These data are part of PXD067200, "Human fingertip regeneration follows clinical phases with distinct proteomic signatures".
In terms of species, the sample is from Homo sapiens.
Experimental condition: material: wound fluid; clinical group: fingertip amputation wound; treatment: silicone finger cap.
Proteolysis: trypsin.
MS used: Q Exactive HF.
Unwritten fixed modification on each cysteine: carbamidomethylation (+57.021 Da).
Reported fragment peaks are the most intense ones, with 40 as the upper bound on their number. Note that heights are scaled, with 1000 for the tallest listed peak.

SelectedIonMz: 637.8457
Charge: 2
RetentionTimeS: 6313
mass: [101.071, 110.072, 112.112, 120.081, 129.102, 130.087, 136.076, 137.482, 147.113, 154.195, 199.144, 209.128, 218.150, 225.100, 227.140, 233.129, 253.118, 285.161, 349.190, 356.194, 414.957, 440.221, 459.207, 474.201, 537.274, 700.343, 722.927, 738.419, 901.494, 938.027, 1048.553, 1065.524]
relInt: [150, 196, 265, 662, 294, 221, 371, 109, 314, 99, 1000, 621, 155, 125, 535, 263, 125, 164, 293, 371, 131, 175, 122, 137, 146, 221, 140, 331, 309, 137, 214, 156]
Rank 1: [Delta:H(2)C(2)]-LSFYYLIMAK, probability 0.90
Modified residues: an acetaldehyde adduct on the N-terminus
Calculated monoisotopic mass: 1273.6781 Da
Matched intensity: 78%
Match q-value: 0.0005
Stretches of unproven order: L1-S2
Explained peaks:
147.113 → y1
218.150 → y2
349.190 → y3
738.419 → y6
901.494 → y7
1048.553 → y8
227.140 → b2
537.274 → b4
700.343 → b5
129.102 → y1-H2O
130.087 → y1-NH3
209.128 → b2-H2O
356.194 → b3-H2O
112.112 → a1
199.144 → a2
440.221 → int. YYL
474.201 → int. FYY
120.081 → immonium F
136.076 → immonium Y